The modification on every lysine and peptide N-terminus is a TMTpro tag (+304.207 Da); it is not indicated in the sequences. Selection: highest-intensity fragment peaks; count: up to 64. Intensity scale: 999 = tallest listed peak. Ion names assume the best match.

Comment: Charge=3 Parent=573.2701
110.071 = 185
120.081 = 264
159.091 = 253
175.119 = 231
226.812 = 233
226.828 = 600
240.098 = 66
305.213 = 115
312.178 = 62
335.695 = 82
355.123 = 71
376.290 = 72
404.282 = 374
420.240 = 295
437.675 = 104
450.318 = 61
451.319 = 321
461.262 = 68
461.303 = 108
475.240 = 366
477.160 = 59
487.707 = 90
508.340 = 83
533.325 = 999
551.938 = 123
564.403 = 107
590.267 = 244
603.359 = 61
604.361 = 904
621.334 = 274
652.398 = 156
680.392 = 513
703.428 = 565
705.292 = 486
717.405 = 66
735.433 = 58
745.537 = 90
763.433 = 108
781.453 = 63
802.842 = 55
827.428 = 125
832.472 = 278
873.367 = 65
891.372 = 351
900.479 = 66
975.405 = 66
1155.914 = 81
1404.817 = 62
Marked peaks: imm H (110.07); imm F (120.08); imm W (159.09); y1 (175.12); cleaved tag (305.21); y2 (312.18); a1 (376.29); b1 (404.28); y6-NH3++ (437.68); y3 (475.24); b2 (533.33); prec-CH4SO+++ (551.94); y4 (590.27); a3 (652.40); b3 (680.39); y5 (705.29); b4-CH4SO (763.43); b4 (827.43); y6-H2O (873.37); y6 (891.37)
Interpretation: VEFM[Oxidation]WDDYHR
Est. probability: 99%
Modified residues: oxidation on M4
Elemental formula: C72[13C]7H109N17[15N]2O22S
Precursor error: -0.4 ppm
Matched intensity: 51%
Bond coverage: 9 of 9

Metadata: enzyme=trypsin. Tandem mass spectra were obtained on Orbitrap Fusion Lumos.